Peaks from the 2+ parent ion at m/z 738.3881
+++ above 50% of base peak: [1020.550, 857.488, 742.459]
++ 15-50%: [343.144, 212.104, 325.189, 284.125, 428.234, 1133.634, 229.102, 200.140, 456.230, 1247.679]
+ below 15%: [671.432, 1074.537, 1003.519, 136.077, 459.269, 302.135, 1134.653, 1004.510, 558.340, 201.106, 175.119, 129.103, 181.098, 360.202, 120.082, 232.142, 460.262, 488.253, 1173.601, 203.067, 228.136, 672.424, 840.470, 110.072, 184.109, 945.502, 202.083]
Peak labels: y1 at 175.12 | y2 at 232.14 | y3 at 360.20 | y4 at 459.27 | y5 at 558.34 | y7 at 742.46 | y8 at 857.49 | y9 at 1020.55 | y10 at 1133.63 | y11 at 1247.68 | b2 at 229.10 | b3 at 343.14 | b4 at 456.23 | y9-17 at 1003.52 | a2 at 201.11 | a4 at 428.23 | int PN-28 at 184.11 | int NI-28 at 200.14 | int PN at 212.10 | int NI at 228.14 | int PNI at 325.19 | int PNIY at 488.25 | imm(Y) at 136.08
Shortlist: {"MPNIYN[+0.9840]ALVVQGR": "almost certain"}
Molecular formula: C65H106N18O19S; Error: +1.0 ppm; Bond coverage: 10 of 12; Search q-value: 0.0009; Observed mass: 1474.762 Da

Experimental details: The sample was digested using trypsin. Spectra were acquired by HCD fragmentation.